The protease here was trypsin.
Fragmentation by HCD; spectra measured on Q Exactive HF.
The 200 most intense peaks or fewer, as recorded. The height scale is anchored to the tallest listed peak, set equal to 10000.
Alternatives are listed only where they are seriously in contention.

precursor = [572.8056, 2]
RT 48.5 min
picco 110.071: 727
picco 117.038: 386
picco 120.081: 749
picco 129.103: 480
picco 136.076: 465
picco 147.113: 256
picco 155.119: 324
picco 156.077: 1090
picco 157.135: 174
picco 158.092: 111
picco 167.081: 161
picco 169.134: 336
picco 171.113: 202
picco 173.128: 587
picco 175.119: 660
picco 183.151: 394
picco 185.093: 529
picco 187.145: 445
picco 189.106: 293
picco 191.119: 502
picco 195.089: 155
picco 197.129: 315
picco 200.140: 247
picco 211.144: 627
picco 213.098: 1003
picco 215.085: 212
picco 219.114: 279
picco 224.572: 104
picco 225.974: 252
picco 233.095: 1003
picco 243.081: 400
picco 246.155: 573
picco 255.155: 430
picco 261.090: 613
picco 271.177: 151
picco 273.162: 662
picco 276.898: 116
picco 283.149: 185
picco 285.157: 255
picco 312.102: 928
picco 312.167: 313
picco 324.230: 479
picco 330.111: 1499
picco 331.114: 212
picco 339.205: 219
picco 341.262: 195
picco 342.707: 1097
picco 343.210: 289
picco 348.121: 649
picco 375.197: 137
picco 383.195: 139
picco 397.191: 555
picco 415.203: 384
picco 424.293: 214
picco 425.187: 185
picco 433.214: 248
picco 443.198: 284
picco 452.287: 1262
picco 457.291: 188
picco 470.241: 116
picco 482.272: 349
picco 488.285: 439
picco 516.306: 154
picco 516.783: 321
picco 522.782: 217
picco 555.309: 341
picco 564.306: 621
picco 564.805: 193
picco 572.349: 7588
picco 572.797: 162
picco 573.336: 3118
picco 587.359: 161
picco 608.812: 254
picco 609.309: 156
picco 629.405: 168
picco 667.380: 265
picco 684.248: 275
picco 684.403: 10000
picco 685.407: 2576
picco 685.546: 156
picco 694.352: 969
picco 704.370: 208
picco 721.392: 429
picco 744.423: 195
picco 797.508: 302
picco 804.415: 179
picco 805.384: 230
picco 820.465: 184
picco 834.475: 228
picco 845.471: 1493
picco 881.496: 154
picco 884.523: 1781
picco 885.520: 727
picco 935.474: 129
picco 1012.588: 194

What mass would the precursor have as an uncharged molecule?
In daltons, 1143.597, from (m/z − 1.00728) × 2.

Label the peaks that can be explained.
175.119 y1 +R, 246.155 y2 +A, 375.197 y3 +E, 488.285 y4 +L, 587.359 y5 +V, 684.403 y6 +P, 342.707 y6++, 884.523 y8 +SI, 261.090 b2 +EM, 348.121 b3 +S, 158.092 y1-NH3, 667.380 y6-NH3, 243.081 b2-H2O, 330.111 b3-H2O, 443.198 b4-H2O, 233.095 a2, 169.134 internal-PV-CO, 183.151 internal-IP-CO, 197.129 internal-PV, 211.144 internal-IP, 331.114 b3-H2O 13C, 343.210 y6++ 13C, 685.407 y6 13C, 885.520 y8 13C

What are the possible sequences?
EMSIPVLEAR (99%)